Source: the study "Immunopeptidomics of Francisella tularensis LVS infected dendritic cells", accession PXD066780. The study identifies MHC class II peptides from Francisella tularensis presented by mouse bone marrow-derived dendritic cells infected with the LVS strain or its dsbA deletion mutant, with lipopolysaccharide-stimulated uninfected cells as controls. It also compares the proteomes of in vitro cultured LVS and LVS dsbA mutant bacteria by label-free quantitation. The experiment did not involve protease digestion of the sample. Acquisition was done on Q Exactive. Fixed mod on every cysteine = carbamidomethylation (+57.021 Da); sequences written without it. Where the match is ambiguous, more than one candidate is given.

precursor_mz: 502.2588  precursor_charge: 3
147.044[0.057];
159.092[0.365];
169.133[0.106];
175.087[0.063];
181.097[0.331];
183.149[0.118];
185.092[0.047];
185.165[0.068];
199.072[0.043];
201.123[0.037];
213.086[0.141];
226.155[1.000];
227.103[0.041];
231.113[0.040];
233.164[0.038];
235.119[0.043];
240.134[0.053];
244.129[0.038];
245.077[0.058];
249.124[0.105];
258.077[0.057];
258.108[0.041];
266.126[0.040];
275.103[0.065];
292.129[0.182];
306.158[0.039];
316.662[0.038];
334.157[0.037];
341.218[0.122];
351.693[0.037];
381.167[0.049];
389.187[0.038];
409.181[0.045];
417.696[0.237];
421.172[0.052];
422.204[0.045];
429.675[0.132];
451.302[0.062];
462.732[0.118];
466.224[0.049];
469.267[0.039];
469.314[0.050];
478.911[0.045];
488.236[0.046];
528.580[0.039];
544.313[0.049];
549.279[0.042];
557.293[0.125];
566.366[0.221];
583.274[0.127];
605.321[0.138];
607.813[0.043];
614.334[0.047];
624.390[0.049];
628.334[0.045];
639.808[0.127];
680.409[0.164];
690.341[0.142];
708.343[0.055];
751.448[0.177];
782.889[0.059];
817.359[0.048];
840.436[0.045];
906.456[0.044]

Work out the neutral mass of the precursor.
Take the m/z, subtract 1.00728, multiply what remains by 3, and you get 1503.755 Da.

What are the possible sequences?
#1 YQEFWANPKPKP (0.99)

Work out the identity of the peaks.
341.218 = y3; 469.314 = y4; 566.366 = y5; 680.409 = y6; 751.448 = y7; 469.267 = y8^2; 292.129 = b2; 421.172 = b3; 226.155 = y2-H2O; 451.302 = y4-H2O; 275.103 = b2-NH3; 159.092 = imm(W)

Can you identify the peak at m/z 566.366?
At m/z 566.366: y5, corresponding to the last 5 residues (PKPKP), charge 1+.

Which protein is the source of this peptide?
HIG1 domain family member 1A, mitochondrial (Higd1a, Q9JLR9, Mus musculus), residues 84 to 95.

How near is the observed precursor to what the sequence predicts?
The calculated m/z comes out at 502.2576, for an error of +2.3 ppm.